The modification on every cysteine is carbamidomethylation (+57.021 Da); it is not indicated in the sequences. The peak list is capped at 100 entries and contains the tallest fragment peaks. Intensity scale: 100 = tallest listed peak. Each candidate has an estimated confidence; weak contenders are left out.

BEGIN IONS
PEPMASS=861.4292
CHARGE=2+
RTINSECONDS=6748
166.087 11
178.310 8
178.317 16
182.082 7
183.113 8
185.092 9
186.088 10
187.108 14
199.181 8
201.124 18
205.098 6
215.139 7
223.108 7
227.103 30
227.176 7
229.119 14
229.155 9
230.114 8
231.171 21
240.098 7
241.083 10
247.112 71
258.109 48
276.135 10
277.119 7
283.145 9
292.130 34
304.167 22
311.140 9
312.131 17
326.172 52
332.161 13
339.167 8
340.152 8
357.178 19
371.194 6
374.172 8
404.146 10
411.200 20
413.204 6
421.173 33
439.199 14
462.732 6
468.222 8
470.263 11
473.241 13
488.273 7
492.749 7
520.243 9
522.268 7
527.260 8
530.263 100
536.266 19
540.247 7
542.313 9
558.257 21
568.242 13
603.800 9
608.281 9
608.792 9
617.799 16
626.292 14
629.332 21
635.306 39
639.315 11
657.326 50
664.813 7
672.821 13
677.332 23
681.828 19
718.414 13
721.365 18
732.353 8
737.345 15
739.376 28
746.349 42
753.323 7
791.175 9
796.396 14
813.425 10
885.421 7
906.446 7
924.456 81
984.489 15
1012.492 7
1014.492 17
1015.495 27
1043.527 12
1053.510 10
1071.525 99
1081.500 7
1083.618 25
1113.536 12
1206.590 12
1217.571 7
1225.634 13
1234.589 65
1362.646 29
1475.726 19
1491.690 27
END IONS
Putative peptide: SSHVGGTLGQFYQEVL, 0.99
Elemental formula: C77H116N20O25
Precursor mass error: +1.0 ppm
Explained intensity: 42%
Backbone bonds with an ion: 11 of 15
Protein: Inter-alpha-trypsin inhibitor heavy chain H4 (ITIH4, Q14624)
Location: 868-883
Species: Homo sapiens
Precursor neutral mass: 1720.844 Da
Peaks accounted for: y2 = 231.17, y4 = 488.27, b3 = 312.13, b4 = 411.20, b5 = 468.22, b7 = 626.29, b8 = 739.38, b9 = 796.40, b10 = 924.46, b10++ = 462.73, b11 = 1071.53, b11++ = 536.27, b12 = 1234.59, b12++ = 617.80, b13 = 1362.65, b13++ = 681.83, b14 = 1491.69, b14++ = 746.35, y4-H2O = 470.26, b7-H2O = 608.28, b8-H2O = 721.37, b10-H2O = 906.45, b11-H2O = 1053.51, b11-H2O++ = 527.26, b12-NH3 = 1217.57, b12-H2O++ = 608.79, b13-H2O++ = 672.82, b14-H2O++ = 737.35, a11 = 1043.53, a12 = 1206.59, int. QEV-H2O = 339.17, int. QEV = 357.18, int. YQE = 421.17, int. QFY = 439.20, int. YQEV = 520.24, int. FYQE = 568.24

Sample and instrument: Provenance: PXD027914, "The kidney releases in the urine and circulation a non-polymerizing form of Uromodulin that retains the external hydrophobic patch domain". The specimen is from Homo sapiens. Sample conditions: method: Orbitrap Fusion Lumos, chymotrypsin digest, EThcD. The protease used was chymotrypsin. The data were collected using HCD fragmentation.